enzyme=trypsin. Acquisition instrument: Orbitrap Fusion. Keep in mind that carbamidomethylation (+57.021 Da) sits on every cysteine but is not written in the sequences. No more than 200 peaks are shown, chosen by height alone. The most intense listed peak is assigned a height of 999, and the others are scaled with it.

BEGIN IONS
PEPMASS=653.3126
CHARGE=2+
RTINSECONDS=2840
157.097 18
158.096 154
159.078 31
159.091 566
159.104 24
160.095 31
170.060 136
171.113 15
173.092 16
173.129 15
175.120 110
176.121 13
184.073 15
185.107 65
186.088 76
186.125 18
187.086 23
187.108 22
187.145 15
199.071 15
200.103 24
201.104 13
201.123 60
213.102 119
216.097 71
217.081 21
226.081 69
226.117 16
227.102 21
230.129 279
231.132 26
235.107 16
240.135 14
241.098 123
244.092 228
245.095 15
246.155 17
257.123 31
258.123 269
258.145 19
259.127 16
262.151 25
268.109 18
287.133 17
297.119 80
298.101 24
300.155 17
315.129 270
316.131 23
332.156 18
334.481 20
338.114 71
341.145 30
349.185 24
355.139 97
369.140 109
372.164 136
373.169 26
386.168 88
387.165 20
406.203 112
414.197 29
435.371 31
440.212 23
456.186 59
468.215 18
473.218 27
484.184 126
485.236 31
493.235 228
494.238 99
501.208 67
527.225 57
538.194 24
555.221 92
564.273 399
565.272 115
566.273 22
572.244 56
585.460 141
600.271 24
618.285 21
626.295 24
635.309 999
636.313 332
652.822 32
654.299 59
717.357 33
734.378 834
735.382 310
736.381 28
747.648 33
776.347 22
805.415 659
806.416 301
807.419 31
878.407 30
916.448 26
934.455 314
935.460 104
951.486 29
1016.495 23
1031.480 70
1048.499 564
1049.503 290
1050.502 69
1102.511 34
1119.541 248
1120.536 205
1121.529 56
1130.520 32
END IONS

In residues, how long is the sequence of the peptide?
Residue count: 13.

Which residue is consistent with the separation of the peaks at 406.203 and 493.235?
The gap amounts to 87.032; the matching residue is serine (S) at residue mass 87.032.

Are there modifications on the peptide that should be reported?
Modifications to report: none.

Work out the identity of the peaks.
175.120: y(1), 262.151: y(2), 349.185: y(3), 406.203: y(4), 493.235: y(5), 564.273: y(6), 635.309: y(7), 734.378: y(8), 805.415: y(9), 934.455: y(10), 1048.499: y(11), 1119.541: y(12), 258.123: b(2), 372.164: b(3), 501.208: b(4), 572.244: b(5), 332.156: y(3)-NH3, 618.285: y(7)-NH3, 717.357: y(8)-NH3, 916.448: y(10)-H2O, 1031.480: y(11)-NH3, 1102.511: y(12)-NH3, 355.139: b(3)-NH3, 484.184: b(4)-NH3, 555.221: b(5)-NH3, 230.129: a(2), 159.078: internal AS, 171.113: internal AV, 186.088: internal AN, 216.097: internal ASG, 226.081: internal NE-H2O, 244.092: internal NE, 287.133: internal AASG, 297.119: internal ANE-H2O, 300.155: internal EAV, 315.129: internal ANE, 386.168: internal ANEA, 414.197: internal NEAV, 159.091: imm(W), 160.095: imm(W) iso1, 176.121: y(1) iso1, 231.132: a(2) iso1, 245.095: internal NE iso1, 259.127: b(2) iso1, 316.131: internal ANE iso1, 373.169: b(3) iso1, 494.238: y(5) iso1, 565.272: y(6) iso1, 566.273: y(6) iso2, 636.313: y(7) iso1, 735.382: y(8) iso1, 736.381: y(8) iso2, 806.416: y(9) iso1, 807.419: y(9) iso2, 935.460: y(10) iso1, 1049.503: y(11) iso1, 1050.502: y(11) iso2, 1120.536: y(12) iso1

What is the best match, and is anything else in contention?
WANEAVAASGSSR 0.99

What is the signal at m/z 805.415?
At m/z 805.415 the ion is y(9), which denotes the last 9 residues (AVAASGSSR), charge 1+.

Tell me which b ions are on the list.
b2, b3, b4 and b5.

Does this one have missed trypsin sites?
Missed cleavages: none.